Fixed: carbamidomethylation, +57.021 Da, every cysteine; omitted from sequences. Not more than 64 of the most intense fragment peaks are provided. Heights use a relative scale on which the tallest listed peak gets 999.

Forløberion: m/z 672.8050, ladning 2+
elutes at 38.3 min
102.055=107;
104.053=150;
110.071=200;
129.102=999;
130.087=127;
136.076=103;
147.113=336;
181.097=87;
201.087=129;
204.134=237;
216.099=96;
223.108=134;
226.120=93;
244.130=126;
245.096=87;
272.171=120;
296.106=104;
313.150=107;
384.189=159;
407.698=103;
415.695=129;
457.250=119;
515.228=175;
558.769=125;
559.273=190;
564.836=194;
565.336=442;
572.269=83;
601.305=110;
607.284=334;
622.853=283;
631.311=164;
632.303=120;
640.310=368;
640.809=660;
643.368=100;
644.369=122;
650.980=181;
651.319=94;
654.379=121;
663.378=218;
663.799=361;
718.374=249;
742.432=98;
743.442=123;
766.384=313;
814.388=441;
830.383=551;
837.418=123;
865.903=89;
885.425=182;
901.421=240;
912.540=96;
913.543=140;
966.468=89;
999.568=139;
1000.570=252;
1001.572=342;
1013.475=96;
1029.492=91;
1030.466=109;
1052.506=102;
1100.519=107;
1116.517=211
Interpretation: MPSQAPM[Oxidation]EGQPR
Confidence: highly likely, 95%
Also possible: M[Oxidation]PSQAPMEGQPR (less likely, 5%)
The doubt is over which residue is modified.
Modified residues: oxidation on M7
Elemental formula: C54H89N17O19S2
Error: -0.6 ppm
Intensity explained: 32%
Cleavages seen: 7 of 11
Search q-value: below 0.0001
Observed mass: 1343.595 Da
Labelled peaks (top candidate):
m/z 102.055: imm(E)
m/z 104.053: imm(M)
m/z 272.171: y2
m/z 313.150: internal PSQ
m/z 384.189: internal PSQA
m/z 415.695: y7++
m/z 457.250: y4
m/z 515.228: b5
m/z 607.284: y11++
m/z 640.809: precursor-CH4SO++
m/z 663.799: precursor-H2O++
m/z 766.384: y7-CH4SO
m/z 830.383: y7
m/z 837.418: y8-CH4SO
m/z 901.421: y8
m/z 1029.492: y9
m/z 1052.506: y10-CH4SO
m/z 1116.517: y10

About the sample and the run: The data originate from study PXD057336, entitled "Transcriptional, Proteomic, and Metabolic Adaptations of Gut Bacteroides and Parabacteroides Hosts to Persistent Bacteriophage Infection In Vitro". Cleaved with trypsin. Spectra from Orbitrap Exploris 480, fragmentation method HCD.